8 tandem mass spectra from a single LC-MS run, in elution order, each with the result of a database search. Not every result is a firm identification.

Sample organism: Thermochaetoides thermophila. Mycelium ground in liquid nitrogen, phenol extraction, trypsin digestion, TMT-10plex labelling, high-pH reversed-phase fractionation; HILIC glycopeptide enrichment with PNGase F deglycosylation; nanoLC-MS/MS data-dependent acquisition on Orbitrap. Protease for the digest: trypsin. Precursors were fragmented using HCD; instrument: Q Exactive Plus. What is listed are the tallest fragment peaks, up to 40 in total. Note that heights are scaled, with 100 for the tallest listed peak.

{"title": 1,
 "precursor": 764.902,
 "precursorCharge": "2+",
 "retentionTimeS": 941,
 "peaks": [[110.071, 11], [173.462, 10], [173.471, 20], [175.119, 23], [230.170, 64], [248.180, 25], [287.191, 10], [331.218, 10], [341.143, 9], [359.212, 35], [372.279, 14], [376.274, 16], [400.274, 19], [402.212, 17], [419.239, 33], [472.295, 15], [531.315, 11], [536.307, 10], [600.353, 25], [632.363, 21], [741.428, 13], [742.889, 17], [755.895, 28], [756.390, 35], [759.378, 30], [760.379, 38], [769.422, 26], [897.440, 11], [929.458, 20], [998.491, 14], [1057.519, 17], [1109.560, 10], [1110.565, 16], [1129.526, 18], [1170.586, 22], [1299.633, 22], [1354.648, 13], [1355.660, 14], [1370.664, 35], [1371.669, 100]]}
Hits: {"[TMT6plex]-GIMTHPNEPFR with an M+1 precursor": "almost certain, 99%"}
Intensity explained: 41%
Ions assigned: 230.170 is tag ion, 760.379 is y(6) M+1, 419.239 is y(3), 759.378 is y(6), 769.422 is b(5), 175.119 is y(1), 632.363 is b(4), 400.274 is b(2), 402.212 is y(3)-NH3, 1110.565 is b(8) M+1, 372.279 is a(2), 741.428 is a(5), 531.315 is b(3), 110.071 is H immonium, 287.191 is b(1), 1109.560 is b(8), 341.143 is int PNE

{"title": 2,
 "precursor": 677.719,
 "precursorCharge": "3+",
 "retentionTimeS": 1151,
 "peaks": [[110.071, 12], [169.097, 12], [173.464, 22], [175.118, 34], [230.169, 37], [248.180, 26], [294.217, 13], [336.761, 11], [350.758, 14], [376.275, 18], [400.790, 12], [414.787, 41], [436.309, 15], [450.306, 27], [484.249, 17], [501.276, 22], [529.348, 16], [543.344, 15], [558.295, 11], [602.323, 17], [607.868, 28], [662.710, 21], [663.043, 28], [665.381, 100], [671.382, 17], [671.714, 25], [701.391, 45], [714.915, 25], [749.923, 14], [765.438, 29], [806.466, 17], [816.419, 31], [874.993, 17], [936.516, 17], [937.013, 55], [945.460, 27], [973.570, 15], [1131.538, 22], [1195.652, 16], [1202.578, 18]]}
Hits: {"[TMT6plex]-K[TMT6plex]IQAWEDVTPTQR with an M+1 precursor": "almost certain, 99%"}
Intensity explained: 63%
Ions assigned: 665.381 is b(7)^2+, 701.391 is y(6), 414.787 is b(3)^2+, 230.169 is tag ion, 175.118 is y(1), 816.419 is y(7), 765.438 is b(9)^2+, 607.868 is b(6)^2+, 945.460 is y(8), 450.306 is b(4)^2+, 671.714 is p-NH3^3+, 714.915 is b(8)^2+, 501.276 is y(4), 1131.538 is y(9), 1202.578 is y(10), 671.382 is p-H2O^3+, 484.249 is y(4)-NH3, 602.323 is y(5), 543.344 is b(5)^2+, 350.758 is b(2)^2+, 294.217 is b(1)^2+

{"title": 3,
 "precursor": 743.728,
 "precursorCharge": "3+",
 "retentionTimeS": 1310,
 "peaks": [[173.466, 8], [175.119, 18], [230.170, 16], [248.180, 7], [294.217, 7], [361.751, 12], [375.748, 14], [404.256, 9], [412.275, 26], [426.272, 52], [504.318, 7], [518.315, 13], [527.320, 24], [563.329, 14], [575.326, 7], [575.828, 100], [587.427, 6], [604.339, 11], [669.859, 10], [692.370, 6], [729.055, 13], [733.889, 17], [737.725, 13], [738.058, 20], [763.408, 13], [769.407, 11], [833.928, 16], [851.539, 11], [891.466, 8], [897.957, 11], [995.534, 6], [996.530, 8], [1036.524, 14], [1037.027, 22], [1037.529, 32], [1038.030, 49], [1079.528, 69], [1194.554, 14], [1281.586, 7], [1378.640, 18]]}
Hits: {"[TMT6plex]-K[TMT6plex]YTPSN[Deamidated]GMQAEQFLR": "almost certain, 99%"}
Intensity explained: 67%
Ions assigned: 575.828 is b(6)^2+, 1079.528 is y(9), 426.272 is b(3)^2+, 738.058 is p-NH3^3+, 1378.640 is y(12), 175.119 is y(1), 733.889 is b(9)^2+, 833.928 is b(11)^2+, 230.170 is tag ion, 1194.554 is y(10), 375.748 is b(2)^2+, 563.329 is y(4), 763.408 is y(6), 737.725 is p-H2O^3+, 518.315 is b(5)^2+, 769.407 is b(10)^2+, 604.339 is b(7)^2+, 851.539 is b(3), 897.957 is b(12)^2+, 669.859 is b(8)^2+, 891.466 is y(7), 294.217 is b(1)^2+, 1281.586 is y(11), 692.370 is y(5), 587.427 is b(1)

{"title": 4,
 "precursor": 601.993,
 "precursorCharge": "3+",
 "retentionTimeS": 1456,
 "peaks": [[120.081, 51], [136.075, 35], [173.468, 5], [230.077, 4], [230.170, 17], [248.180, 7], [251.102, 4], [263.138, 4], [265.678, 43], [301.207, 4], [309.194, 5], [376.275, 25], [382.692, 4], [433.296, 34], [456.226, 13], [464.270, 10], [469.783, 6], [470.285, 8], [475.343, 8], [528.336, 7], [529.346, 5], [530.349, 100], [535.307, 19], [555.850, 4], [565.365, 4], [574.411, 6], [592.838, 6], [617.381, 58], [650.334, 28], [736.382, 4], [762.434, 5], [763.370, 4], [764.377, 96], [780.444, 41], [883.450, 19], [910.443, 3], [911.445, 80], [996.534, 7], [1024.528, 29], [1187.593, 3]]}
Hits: {"[TMT6plex]-AYAN[Deamidated]NFLYSPGK[TMT6plex]": "almost certain, 98%"}
Intensity explained: 88%
Ions assigned: 530.349 is y(3), 764.377 is b(5), 911.445 is b(6), 617.381 is y(4), 120.081 is F immonium, 265.678 is y(3)^2+, 780.444 is y(5), 136.075 is Y immonium, 433.296 is y(2), 1024.528 is b(7), 650.334 is b(4), 376.275 is y(1), 535.307 is b(3), 883.450 is a(6), 230.170 is tag ion, 464.270 is b(2), 996.534 is a(7), 309.194 is y(4)^2+, 762.434 is y(5)-H2O, 301.207 is b(1), 230.077 is int N[Deamidated]N, 736.382 is a(5), 251.102 is int YS, 1187.593 is b(8)

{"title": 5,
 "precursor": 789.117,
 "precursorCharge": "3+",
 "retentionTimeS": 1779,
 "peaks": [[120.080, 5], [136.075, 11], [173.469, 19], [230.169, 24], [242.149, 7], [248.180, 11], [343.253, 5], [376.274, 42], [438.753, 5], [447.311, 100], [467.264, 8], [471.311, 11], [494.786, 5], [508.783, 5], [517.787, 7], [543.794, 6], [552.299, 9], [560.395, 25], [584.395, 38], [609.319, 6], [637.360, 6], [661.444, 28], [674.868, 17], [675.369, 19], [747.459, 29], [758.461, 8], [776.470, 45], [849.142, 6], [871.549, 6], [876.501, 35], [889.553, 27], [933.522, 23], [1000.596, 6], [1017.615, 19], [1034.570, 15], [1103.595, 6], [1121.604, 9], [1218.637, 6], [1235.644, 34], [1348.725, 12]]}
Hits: {"[TMT6plex]-IGAIYEGTSNIQLN[Deamidated]TIAK[TMT6plex]": "almost certain, 99%"}
Intensity explained: 79%
Ions assigned: 447.311 is y(2), 776.470 is y(5), 376.274 is y(1), 584.395 is b(4), 876.501 is b(6), 1235.644 is b(10), 747.459 is b(5), 661.444 is y(4), 889.553 is y(6), 560.395 is y(3), 230.169 is tag ion, 933.522 is b(7), 1017.615 is y(7), 1034.570 is b(8), 1348.725 is b(11), 136.075 is Y immonium, 471.311 is b(3), 1121.604 is b(9), 758.461 is y(5)-H2O, 242.149 is int IQ, 1103.595 is b(9)-H2O, 871.549 is y(6)-H2O, 343.253 is b(1)

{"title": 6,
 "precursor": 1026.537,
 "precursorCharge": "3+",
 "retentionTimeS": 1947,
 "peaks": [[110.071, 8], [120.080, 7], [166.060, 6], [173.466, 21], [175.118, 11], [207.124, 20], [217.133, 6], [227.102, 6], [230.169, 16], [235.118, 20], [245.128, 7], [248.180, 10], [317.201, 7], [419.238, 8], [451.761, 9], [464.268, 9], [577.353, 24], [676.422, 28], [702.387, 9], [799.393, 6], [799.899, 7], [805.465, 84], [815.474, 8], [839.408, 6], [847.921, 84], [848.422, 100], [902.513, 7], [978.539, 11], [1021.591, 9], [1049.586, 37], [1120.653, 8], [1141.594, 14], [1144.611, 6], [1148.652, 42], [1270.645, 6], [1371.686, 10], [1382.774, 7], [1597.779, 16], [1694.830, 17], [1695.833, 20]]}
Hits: {"[TMT6plex]-SFLVEPFVPHPPETEYYININSVR with an M+1 precursor": "almost certain, 99%"}
Intensity explained: 92%
Ions assigned: 848.422 is y(14)^2+ M+1, 805.465 is b(5), 847.921 is y(14)^2+, 1148.652 is b(8), 1049.586 is b(7), 676.422 is b(4), 577.353 is b(3), 207.124 is int PH-CO, 1695.833 is y(14) M+1, 235.118 is int PH, 1694.830 is y(14), 230.169 is tag ion, 1597.779 is y(13), 1141.594 is y(9), 978.539 is y(8), 175.118 is y(1), 1371.686 is y(11), 702.387 is y(6), 464.268 is b(2), 1021.591 is a(7), 110.071 is H immonium, 1120.653 is a(8), 815.474 is y(7), 245.128 is int PF, 120.080 is F immonium, 902.513 is b(6), 317.201 is b(1), 1382.774 is b(10), 799.899 is y(13)^2+ M+1, 217.133 is int PF-CO, 227.102 is int EP, 1270.645 is y(10), 839.408 is y(14)-NH3^2+, 799.393 is y(13)^2+

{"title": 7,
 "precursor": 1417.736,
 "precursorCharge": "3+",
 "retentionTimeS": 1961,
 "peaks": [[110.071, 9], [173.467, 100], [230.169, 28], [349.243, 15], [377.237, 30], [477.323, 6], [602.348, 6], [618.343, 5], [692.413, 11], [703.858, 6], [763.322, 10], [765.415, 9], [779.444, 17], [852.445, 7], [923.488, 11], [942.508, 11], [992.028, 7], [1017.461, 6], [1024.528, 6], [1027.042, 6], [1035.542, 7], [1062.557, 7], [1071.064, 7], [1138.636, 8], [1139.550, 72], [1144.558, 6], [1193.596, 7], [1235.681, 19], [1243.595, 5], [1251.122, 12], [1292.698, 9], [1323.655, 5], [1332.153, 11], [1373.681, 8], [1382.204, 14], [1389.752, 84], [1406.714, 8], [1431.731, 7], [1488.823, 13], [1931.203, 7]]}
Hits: {"[TMT6plex]-FPGAYSATDPGILVNIHSAMNNYVVPGPPVYSGGTTK[TMT6plex] with an M+1 precursor": "about even, 55%", "[TMT6plex]-FPGAYSATDPGILVNIHSAMNN[Deamidated]YVVPGPPVYSGGTTK[TMT6plex]": "less likely, 35%", "[TMT6plex]-FPGAYSATDPGILVNIHSAMN[Deamidated]NYVVPGPPVYSGGTTK[TMT6plex]": "less likely, 5%"}
Ions assigned for the leading candidate: 1389.752 is y(12), 1139.550 is b(9), 377.237 is b(1), 230.169 is tag ion, 1235.681 is y(10), 779.444 is y(6), 349.243 is a(1), 1488.823 is y(13), 942.508 is y(7), 1332.153 is b(23)^2+, 692.413 is y(5), 923.488 is b(7), 110.071 is H immonium, 1292.698 is y(11), 765.415 is b(5), 1138.636 is y(9), 1406.714 is b(12), 992.028 is b(17)^2+, 1071.064 is b(19)^2+, 1193.596 is b(21)^2+, 1035.542 is b(18)^2+, 1062.557 is b(19)-NH3^2+, 852.445 is b(6), 477.323 is y(2), 602.348 is b(4), 1024.528 is b(8), 1027.042 is b(18)-NH3^2+, 1323.655 is b(23)-NH3^2+, 618.343 is y(10)^2+

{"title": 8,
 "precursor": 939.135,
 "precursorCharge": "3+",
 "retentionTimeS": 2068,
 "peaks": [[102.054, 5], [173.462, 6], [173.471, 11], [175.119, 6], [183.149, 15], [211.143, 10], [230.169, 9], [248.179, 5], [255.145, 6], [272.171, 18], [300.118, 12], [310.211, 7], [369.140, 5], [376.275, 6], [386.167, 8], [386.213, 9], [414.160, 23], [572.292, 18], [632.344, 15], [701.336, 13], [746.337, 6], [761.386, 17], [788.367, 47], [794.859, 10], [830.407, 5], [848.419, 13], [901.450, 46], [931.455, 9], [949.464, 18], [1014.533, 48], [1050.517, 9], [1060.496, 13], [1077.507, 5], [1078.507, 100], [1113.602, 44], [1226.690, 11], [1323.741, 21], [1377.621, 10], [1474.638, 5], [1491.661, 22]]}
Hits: {"[TMT6plex]-LSSDESTEPSDNPIVLLSEWNPR with an M+1 precursor": "almost certain, 99%"}
Intensity explained: 91%
Ions assigned: 1078.507 is b(8), 1014.533 is y(8), 788.367 is y(6), 901.450 is y(7), 1113.602 is y(9), 414.160 is int PSDN, 1491.661 is b(12), 1323.741 is y(11), 949.464 is b(7), 572.292 is y(4), 272.171 is y(2), 761.386 is b(5), 632.344 is b(4), 183.149 is int PI-CO, 848.419 is b(6), 701.336 is y(5), 1060.496 is b(8)-H2O, 300.118 is int PSD, 1226.690 is y(10), 1377.621 is b(11), 211.143 is int PI, 386.213 is y(3), 230.169 is tag ion, 1050.517 is a(8), 931.455 is b(7)-H2O, 310.211 is int PIV, 175.119 is y(1), 255.145 is y(2)-NH3, 102.054 is E immonium, 830.407 is b(6)-H2O, 1474.638 is b(12)-NH3